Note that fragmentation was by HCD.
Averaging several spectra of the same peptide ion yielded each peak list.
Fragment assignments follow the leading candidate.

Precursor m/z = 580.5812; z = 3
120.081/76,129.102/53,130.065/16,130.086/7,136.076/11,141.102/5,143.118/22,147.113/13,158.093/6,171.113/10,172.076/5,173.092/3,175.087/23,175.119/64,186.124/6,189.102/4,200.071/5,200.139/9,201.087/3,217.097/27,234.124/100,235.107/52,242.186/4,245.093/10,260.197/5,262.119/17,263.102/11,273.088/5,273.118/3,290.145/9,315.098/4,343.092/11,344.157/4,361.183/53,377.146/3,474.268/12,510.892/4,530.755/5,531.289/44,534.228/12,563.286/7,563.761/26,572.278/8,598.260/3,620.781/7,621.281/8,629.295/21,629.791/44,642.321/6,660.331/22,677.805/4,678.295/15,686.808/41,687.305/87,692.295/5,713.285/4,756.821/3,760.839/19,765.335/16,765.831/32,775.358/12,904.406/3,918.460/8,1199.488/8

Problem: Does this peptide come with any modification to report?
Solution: Yes - oxidation on M5 and acetylation on R6.

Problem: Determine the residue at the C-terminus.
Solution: That is arginine (R).

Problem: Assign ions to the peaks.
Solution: 175.119 -> y1, 290.145 -> y2, 361.183 -> y3, 474.268 -> y4, 531.289 -> y5, 660.331 -> y6, 775.358 -> y7, 904.406 -> y8, 262.119 -> b2, 377.146 -> b3, 158.093 -> y1-NH3, 273.118 -> y2-NH3, 344.157 -> y3-NH3, 642.321 -> y6-H2O, 245.093 -> b2-NH3, 234.124 -> a2, 120.081 -> F immonium

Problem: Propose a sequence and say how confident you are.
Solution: NFDNM[Oxidation]R[Acetyl]EDEGLADR
P(correct): 0.99

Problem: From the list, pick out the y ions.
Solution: y1, y2, y3, y4, y5, y6, y7 and y8.

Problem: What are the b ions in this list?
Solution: b2 and b3.

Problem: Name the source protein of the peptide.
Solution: Alkyl hydroperoxide reductase C (ahpC, P0AE08), residues 107 to 120.

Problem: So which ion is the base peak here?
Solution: The annotation at m/z 234.124 is a2, which stands for the first 2 residues (NF), charge 1+, minus CO.